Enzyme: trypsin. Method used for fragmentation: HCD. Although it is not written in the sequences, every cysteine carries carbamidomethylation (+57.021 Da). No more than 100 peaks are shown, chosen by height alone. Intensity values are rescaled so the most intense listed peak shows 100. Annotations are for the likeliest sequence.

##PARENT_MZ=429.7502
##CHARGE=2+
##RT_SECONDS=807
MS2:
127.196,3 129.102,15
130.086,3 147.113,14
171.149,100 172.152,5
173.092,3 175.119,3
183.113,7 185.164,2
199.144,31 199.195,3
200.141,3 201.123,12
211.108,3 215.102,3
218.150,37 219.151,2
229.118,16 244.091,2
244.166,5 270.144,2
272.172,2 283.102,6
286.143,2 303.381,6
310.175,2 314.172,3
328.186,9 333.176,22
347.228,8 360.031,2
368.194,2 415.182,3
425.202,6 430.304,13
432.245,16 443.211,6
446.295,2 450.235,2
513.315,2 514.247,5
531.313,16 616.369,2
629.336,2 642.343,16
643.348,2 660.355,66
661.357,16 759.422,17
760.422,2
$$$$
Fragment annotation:
147.113: y1 +K
218.150: y2 +A
333.176: y3 +D
432.245: y4 +V
531.313: y5 +V
660.355: y6 +E
759.422: y7 +V
199.144: b2 +VV
328.186: b3 +E
129.102: y1-18
130.086: y1-17
200.141: y2-18
201.123: y2-17
642.343: y6-18
310.175: b3-18
171.149: a2
211.108: int VE-18
215.102: int VD
229.118: int VE
314.172: int VVD
443.211: int EVVD
172.152: a2 iso1
219.151: y2 iso1
643.348: y6-18 iso1
661.357: y6 iso1
760.422: y7 iso1
Peptide: VVEVVDAK [very strong]
Explained intensity: 82%
Bonds covered: 7 of 7
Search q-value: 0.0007
Residues the ladder does not order: none